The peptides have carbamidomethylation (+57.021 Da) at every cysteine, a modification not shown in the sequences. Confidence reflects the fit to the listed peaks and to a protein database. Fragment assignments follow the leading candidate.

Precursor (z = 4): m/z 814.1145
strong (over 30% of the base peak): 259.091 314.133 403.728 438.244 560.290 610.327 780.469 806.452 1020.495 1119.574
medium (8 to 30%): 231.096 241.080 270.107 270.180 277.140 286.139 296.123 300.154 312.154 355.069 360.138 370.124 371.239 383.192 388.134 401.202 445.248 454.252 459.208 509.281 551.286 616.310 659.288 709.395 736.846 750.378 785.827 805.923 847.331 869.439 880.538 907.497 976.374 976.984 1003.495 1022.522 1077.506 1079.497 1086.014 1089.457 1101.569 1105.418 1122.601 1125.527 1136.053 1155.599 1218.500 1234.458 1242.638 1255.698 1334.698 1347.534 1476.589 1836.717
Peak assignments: 231.096 (int. TE); 241.080 (int. EE-H2O); 259.091 (int. EE); 296.123 (int. PDT-H2O); 300.154 (b3); 314.133 (int. PDT); 360.138 (int. TEE); 370.124 (int. EEE-H2O); 383.192 (b4-H2O); 388.134 (int. EEE); 401.202 (b4); 403.728 (y8^2+); 438.244 (y4); 445.248 (y9-H2O^2+); 454.252 (y9^2+); 459.208 (int. EVTE); 509.281 (y5); 551.286 (y11-H2O^2+); 560.290 (y11^2+); 610.327 (y6); 659.288 (b6); 709.395 (y7); 806.452 (y8); 907.497 (y9); 1022.522 (y10); 1101.569 (y11-H2O); 1119.574 (y11)
Assignment: AEVTEEIEDSKEEEEEEEPDTPVTAPGHK (prob. 90%)
Mods: none | Molecular formula: C135H209N33O60 | Mass error: -0.9 ppm | Intensity explained: 60% | Bonds covered: 11 of 28 | Organism: Sparus aurata | Measured neutral mass: 3252.429 Da

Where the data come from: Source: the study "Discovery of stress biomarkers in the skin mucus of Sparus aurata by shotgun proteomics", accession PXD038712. In terms of species, the sample is from Sparus aurata. The sample: material: skin mucus; treatment: hypoxia. Protein digestion was performed with trypsin. Instrument of acquisition: Q Exactive.